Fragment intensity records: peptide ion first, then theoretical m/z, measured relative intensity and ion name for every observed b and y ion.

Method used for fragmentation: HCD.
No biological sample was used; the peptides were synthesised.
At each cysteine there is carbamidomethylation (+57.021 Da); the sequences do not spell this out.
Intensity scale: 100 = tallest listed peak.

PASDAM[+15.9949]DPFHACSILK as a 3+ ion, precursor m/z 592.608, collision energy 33
147.113	88	y1
169.097	100	b2
187.144	4	y3 2+
256.129	18	b3
260.197	71	y2
371.156	23	b4
373.281	6	y3
414.723	45	y7 2+
442.193	16	b5
460.313	8	y4
488.258	11	y8 2+
536.784	91	y9 2+
543.221	13	b10 2+
578.740	7	b11 2+
594.298	15	y10 2+
620.344	26	y5
658.755	19	b12 2+
667.815	18	y11 2+
691.381	36	y6
702.271	23	b13 2+
703.334	44	y12 2+
704.256	37	b7
760.847	21	y13 2+
804.363	82	y14 2+
828.440	51	y7
839.882	71	y15 2+
975.508	13	y8
1072.561	59	y9
1187.588	16	y10

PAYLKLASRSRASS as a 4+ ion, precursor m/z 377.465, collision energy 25
106.050	2	y1
169.097	12	b2
193.082	1	y2
287.173	2	b5 2+
312.174	6	y9 3+
332.160	30	b3
334.203	1	b9 3+
343.715	4	b6 2+
354.872	3	y10 3+
375.696	7	y7 2+
379.234	1	b7 2+
392.567	5	y11 3+
411.215	66	y8 2+
415.247	1	b11 3+
420.220	1	y4
445.245	8	b4
446.921	18	y12 3+
467.757	100	y9 2+
470.600	59	y13 3+
507.252	1	y5
531.804	23	y10 2+
573.340	3	b5
588.346	22	y11 2+
669.878	3	y12 2+

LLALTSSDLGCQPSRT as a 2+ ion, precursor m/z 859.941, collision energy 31
227.175	90	b2
276.167	5	y2
298.213	100	b3
363.199	4	y3
411.297	7	b4
459.727	1	y8 2+
460.251	62	y4
512.344	6	b5
588.310	16	y5
599.376	1	b6
604.272	1	y11 2+
654.796	1	y12 2+
711.338	1	y13 2+
748.341	13	y6
801.435	5	b8
805.362	58	y7
918.446	46	y8
971.541	1	b10
1033.473	26	y9
1120.505	37	y10
1131.571	1	b11
1207.537	75	y11
1308.585	95	y12
1421.669	22	y13
1492.706	26	y14
1605.790	1	y15

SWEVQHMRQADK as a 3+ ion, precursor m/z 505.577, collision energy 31
147.113	10	y1
262.140	4	y2
274.119	26	b2
333.177	1	y3
374.692	1	y6 2+
403.161	5	b3
443.222	9	y7 2+
461.235	1	y4
507.251	11	y8 2+
556.785	28	y9 2+
617.337	4	y5
621.306	100	y10 2+
627.296	1	b10 2+
684.809	2	b11 2+
714.346	10	y11 2+
748.377	5	y6
885.436	9	y7
1013.495	2	y8